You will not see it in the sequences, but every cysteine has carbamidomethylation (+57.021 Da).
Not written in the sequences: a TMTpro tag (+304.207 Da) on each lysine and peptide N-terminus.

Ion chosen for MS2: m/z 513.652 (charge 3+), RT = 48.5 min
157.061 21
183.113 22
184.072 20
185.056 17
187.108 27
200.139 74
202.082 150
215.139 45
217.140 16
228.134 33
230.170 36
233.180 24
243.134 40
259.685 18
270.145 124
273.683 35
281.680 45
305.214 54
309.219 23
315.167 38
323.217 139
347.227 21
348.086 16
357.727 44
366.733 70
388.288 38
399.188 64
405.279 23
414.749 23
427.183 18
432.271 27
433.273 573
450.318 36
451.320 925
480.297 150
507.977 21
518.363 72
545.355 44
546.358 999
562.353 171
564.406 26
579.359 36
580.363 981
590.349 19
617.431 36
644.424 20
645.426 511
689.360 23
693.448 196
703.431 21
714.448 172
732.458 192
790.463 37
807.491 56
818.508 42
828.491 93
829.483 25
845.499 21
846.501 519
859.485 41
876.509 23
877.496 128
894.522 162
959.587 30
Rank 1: QIVSNLEK - likely, 70%; or QLVSNLEK - unlikely, 25%
Mass alone cannot separate the I and L versions.
Fragment matches for the first candidate: 546.358 (b2); 580.363 (y2); 451.320 (y1); 433.273 (b1); 846.501 (b5); 645.426 (b3); 693.448 (y3); 732.458 (b4); 714.448 (b4-H2O); 562.353 (y2-H2O); 894.522 (y5); 202.082 (int(SN)); 877.496 (y5-NH3); 828.491 (b5-H2O); 200.139 (int(NL-CO)); 518.363 (a2); 807.491 (y4); 305.214 (cleaved tag); 281.680 (y2-H2O²⁺); 215.139 (int(LE-CO)); 818.508 (a5); 243.134 (int(LE)); 315.167 (int(SNL)); 790.463 (y4-NH3); 617.431 (a3); 228.134 (int(NL)); 959.587 (b6); 187.108 (int(VS)); 876.509 (y5-H2O); 405.279 (a1); 347.227 (y3²⁺); 507.977 (p-NH3³⁺); 184.072 (int(SN-H2O))

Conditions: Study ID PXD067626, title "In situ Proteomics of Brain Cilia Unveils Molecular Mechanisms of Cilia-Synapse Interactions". Sample organism: Mus musculus. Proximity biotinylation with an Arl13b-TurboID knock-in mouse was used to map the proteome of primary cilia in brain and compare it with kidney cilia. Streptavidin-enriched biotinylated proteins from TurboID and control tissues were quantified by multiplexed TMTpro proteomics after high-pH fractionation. Experimental condition: extract: streptavidin-enriched biotinylated proteins; fraction: fraction 6. Protein cleavage by trypsin. Fragmentation used: HCD.